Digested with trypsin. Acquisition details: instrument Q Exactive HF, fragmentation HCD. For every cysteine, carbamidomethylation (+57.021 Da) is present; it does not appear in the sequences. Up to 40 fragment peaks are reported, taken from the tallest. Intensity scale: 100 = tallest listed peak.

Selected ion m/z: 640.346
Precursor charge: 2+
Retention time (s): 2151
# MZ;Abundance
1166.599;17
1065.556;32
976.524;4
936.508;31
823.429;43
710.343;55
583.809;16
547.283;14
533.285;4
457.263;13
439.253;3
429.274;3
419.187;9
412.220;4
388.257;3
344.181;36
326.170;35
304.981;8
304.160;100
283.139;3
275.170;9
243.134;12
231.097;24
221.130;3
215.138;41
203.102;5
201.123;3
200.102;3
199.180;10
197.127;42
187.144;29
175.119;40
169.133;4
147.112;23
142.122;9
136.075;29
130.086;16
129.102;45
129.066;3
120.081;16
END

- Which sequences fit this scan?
  ITELLYKDER
Estimated confidence: near certain
Could also be: none in contention

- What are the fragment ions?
  175.12 is y1 | 304.16 is y2 | 419.19 is y3 | 547.28 is y4 | 710.34 is y5 | 823.43 is y6 | 412.22 is y6^2+ | 936.51 is y7 | 1065.56 is y8 | 533.29 is y8^2+ | 1166.60 is y9 | 583.81 is y9^2+ | 215.14 is b2 | 344.18 is b3 | 457.26 is b4 | 976.52 is b8 | 197.13 is b2-18 | 326.17 is b3-18 | 439.25 is b4-18 | 187.14 is a2 | 203.10 is int TE-28 | 231.10 is int TE | 243.13 is int EL | 136.08 is Imm-Y

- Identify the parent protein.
  Leucine-rich PPR motif-containing protein, mitochondrial (Lrpprc, Q6PB66), residues 559 to 568.

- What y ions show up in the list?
  y1, y2, y3, y4, y5, y6, y7, y8 and y9.

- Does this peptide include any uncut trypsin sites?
  1 left uncut: after K7.